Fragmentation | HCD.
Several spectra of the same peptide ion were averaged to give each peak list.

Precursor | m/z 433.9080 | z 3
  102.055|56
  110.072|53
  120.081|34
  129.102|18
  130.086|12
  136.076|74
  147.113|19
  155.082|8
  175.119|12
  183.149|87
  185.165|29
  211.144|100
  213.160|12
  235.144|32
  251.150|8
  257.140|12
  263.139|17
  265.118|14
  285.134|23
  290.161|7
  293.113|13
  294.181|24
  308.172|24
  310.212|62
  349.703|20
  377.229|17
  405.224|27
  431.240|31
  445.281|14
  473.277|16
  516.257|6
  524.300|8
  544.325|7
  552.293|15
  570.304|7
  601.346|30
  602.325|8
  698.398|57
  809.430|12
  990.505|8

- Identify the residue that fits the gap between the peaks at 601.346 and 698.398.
  The residue mass of proline (P) is 97.053, which matches the gap of 97.052.

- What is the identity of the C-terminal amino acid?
  Lysine [K].

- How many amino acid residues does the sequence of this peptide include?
  It contains 11 residues.

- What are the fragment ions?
  211.144  b2
183.149  a2
136.076  imm(Y)
310.212  b3
698.398  y6
102.055  imm(E)
110.072  imm(H)
120.081  imm(F)
235.144  internal VY-CO
431.240  y3
601.346  y5
185.165  internal LV-CO
405.224  internal PGLH
294.181  y2
308.172  internal GLH
285.134  internal HF
349.703  y6++
147.113  y1
129.102  y1-H2O
263.139  internal VY
473.277  b4
552.293  internal PGLHF
445.281  a4
265.118  internal YE-CO
293.113  internal YE
213.160  internal LV
809.430  y7-H2O
257.140  internal HF-CO
130.086  y1-NH3
251.150  internal LH
155.082  internal PG
990.505  y8
544.325  y4

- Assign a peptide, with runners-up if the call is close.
  PLVYEPGLHFK
Est. probability: 99%

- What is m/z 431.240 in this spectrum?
  m/z 431.240 is due to y3, that is, the last 3 residues (HFK), charge 1+.

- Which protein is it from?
  Modulator of FtsH protease HflC (hflC, P0ABC3), residues 45 to 55.

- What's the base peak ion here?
  m/z 211.144 is assigned as b2, that is, the first 2 residues (PL), charge 1+.

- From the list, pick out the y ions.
  y1, y2, y3, y4, y5, y6 and y8.